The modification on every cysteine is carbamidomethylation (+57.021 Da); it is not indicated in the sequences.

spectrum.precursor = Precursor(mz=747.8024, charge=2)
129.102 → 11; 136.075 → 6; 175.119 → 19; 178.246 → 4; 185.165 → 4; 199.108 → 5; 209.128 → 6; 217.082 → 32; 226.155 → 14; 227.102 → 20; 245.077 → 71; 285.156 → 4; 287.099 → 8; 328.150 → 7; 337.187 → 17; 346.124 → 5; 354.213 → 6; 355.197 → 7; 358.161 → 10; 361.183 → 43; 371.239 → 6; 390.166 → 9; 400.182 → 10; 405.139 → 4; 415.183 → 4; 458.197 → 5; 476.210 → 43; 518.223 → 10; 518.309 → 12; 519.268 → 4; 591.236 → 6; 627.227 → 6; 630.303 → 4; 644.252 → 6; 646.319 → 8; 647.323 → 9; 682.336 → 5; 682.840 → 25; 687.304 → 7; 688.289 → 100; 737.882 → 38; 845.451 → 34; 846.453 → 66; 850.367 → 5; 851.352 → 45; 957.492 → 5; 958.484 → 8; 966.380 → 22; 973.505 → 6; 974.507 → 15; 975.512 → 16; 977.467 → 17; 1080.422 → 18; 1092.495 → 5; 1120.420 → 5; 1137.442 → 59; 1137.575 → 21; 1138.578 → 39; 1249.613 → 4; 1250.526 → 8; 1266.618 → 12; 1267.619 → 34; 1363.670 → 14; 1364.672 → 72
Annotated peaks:
- 966.380: y7
- 1080.422: y8
- 1137.442: y9
- 1250.526: y10
- 245.077: b2
- 358.161: b3
- 415.183: b4
- 129.102: y1-H2O
- 1120.420: y9-NH3
- 217.082: a2
Ranked matches: {"DELGNGWCWDDK": "90%"}
PTMs: only the fixed ones; Monoisotopic mass: 1493.5881 Da; Intensity explained: 21%; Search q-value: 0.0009; Protein: D-alanyl-D-alanine carboxypeptidase/D-alanyl-D-alanine-endopeptidase (dacB, A0A2G8I8X5); Species: Prevotella intermedia; Order taken from the database: D1-E2, G6-K12

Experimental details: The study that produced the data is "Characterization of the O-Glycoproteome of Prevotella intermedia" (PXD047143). The specimen is from Prevotella intermedia ATCC 25611 = DSM 20706. Proteolytic enzyme: trypsin. MS/MS acquired on Orbitrap Fusion Lumos.